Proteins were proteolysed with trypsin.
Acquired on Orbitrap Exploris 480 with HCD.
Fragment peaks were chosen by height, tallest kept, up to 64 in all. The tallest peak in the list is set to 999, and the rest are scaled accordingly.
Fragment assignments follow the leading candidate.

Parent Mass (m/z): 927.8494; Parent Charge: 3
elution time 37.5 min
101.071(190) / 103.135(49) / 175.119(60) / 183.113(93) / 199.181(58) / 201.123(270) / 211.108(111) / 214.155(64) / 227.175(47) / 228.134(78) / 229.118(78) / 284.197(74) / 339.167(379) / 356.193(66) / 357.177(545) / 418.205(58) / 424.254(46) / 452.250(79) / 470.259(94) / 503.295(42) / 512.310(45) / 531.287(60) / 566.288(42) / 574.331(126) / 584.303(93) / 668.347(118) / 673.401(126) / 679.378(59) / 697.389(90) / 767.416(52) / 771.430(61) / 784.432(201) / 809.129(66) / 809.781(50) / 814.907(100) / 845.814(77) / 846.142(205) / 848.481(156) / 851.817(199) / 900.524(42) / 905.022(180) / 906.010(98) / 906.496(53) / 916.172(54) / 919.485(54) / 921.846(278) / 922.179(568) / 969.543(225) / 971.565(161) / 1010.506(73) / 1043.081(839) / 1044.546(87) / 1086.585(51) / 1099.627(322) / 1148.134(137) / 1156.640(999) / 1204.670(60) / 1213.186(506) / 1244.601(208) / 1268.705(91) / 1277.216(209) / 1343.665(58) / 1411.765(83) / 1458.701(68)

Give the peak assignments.
y1 at 175.119; y5 at 503.295; y6 at 574.331; y7 at 673.401; y9 at 900.524; y10 at 971.565; y14 at 1411.765; y15²⁺ at 784.432; y17²⁺ at 905.022; y18²⁺ at 969.543; y19²⁺ at 1043.081; y20²⁺ at 1099.627; y21²⁺ at 1156.640; y22²⁺ at 1213.186; y22³⁺ at 809.129; y23²⁺ at 1277.216; y23³⁺ at 851.817; b2 at 229.118; b3 at 357.177; b4 at 470.259; b5 at 584.303; b6 at 697.389; b9 at 1086.585; b14²⁺ at 848.481; b23²⁺ at 1268.705; y21-NH3²⁺ at 1148.134; y22-NH3²⁺ at 1204.670; b2-H2O at 211.108; b3-H2O at 339.167; b4-H2O at 452.250; b5-H2O at 566.288; b6-H2O at 679.378; a2 at 201.123; precursor-H2O³⁺ at 921.846; precursor-NH3³⁺ at 922.179; int(VQ) at 228.134; int(LVA) at 284.197; int(QIN) at 356.193; immonium Q at 101.071

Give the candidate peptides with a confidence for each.
EVQINIFEIKRPEVDANLVAASVAR (very high)